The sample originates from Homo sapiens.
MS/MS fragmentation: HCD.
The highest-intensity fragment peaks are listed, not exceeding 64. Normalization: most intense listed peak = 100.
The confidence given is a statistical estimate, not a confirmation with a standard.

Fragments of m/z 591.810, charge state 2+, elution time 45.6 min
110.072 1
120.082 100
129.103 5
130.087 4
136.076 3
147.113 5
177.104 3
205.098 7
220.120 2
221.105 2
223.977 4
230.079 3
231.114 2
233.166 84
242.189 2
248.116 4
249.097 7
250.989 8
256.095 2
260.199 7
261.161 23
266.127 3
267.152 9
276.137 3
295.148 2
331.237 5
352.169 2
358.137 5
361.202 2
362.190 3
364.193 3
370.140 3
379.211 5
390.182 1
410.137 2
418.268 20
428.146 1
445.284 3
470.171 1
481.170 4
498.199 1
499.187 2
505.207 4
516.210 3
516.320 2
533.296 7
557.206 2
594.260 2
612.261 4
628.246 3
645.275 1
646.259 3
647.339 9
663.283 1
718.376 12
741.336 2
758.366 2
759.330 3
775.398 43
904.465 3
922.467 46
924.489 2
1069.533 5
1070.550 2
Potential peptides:
#1 IFFGANDSALK	probable, 90%
Mods: none | Theoretical neutral mass: 1181.6081 Da | Matched intensity: 79% | Cleavages seen: 10 of 10 | Source protein: Isoamyl acetate-hydrolyzing esterase 1 homolog (IAH1, Q2TAA2) | Protein positions: 84-94 | Species: Homo sapiens | Observed mass: 1181.605 Da
Ions assigned:
110.072 1 n/a
120.082 100 Imm-F
129.103 5 y1-H2O+
130.087 4 y1-NH3+
136.076 3 n/a
147.113 5 y1+
177.104 3 internal-FG-CO
205.098 7 internal-FG
220.120 2 n/a
221.105 2 n/a
223.977 4 n/a
230.079 3 internal-ND
231.114 2 n/a
233.166 84 a2+
242.189 2 y2-H2O+
248.116 4 n/a
249.097 7 n/a
250.989 8 n/a
256.095 2 n/a
260.199 7 y2+
261.161 23 b2+
266.127 3 n/a
267.152 9 y5++
276.137 3 internal-FGA
295.148 2 internal-FF
331.237 5 y3+
352.169 2 internal-FFG
358.137 5 internal-GAND
361.202 2 n/a
362.190 3 n/a
364.193 3 n/a
370.140 3 n/a
379.211 5 n/a
390.182 1 internal-FGAN
410.137 2 n/a
418.268 20 y4+
428.146 1 n/a
445.284 3 n/a
470.171 1 n/a
481.170 4 n/a
498.199 1 n/a
499.187 2 n/a
505.207 4 n/a
516.210 3 n/a
516.320 2 n/a
533.296 7 y5+
557.206 2 n/a
594.260 2 n/a
612.261 4 n/a
628.246 3 n/a
645.275 1 n/a
646.259 3 n/a
647.339 9 y6+
663.283 1 n/a
718.376 12 y7+
741.336 2 n/a
758.366 2 y8-NH3+
759.330 3 n/a
775.398 43 y8+
904.465 3 n/a
922.467 46 y9+
924.489 2 n/a
1069.533 5 y10+
1070.550 2 n/a